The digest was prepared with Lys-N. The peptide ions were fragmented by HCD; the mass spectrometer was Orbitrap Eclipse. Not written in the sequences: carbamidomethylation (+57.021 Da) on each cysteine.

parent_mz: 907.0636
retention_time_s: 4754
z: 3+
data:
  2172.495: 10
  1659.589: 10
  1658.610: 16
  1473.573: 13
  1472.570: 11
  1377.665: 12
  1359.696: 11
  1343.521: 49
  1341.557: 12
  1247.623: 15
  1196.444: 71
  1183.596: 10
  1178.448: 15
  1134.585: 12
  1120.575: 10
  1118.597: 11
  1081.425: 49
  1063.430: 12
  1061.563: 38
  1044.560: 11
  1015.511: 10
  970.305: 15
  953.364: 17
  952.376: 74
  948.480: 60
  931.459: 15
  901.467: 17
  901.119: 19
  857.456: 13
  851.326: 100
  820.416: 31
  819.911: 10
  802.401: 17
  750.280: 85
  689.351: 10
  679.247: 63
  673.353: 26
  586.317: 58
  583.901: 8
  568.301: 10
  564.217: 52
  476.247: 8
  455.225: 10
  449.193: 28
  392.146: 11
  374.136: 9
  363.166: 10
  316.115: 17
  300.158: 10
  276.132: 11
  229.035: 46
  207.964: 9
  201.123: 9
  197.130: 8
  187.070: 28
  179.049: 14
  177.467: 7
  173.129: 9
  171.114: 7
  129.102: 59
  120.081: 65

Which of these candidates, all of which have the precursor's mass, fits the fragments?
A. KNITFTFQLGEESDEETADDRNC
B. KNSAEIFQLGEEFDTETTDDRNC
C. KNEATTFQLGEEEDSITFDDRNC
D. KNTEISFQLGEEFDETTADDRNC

Result: D, KNTEISFQLGEEFDETTADDRNC. The number of matched b and y ions is 6 for A, 4 for B, 4 for C and 19 for D.

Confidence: 0.99
Assigned peaks: 120.081 imm. F | 171.114 internal LG | 173.129 internal IS-CO | 179.049 y1 | 187.070 internal GE | 201.123 internal IS | 276.132 internal FQ | 300.158 internal LGE | 316.115 internal GEE | 363.166 internal SFQ | 374.136 internal EFD-H2O | 392.146 internal EFD | 449.193 y3 | 455.225 b4-H2O | 476.247 internal ISFQ | 564.217 y4 | 568.301 b5-H2O | 586.317 b5 | 673.353 b6 | 679.247 y5 | 750.280 y6 | 802.401 b7-H2O | 820.416 b7 | 851.326 y7 | 931.459 b8-NH3 | 948.480 b8 | 952.376 y8 | 1061.563 b9 | 1063.430 y9-H2O | 1081.425 y9 | 1118.597 b10 | 1178.448 y10-H2O | 1196.444 y10 | 1247.623 b11 | 1343.521 y11 | 1472.570 y12 | 1473.573 y12 isotope | 1658.610 y14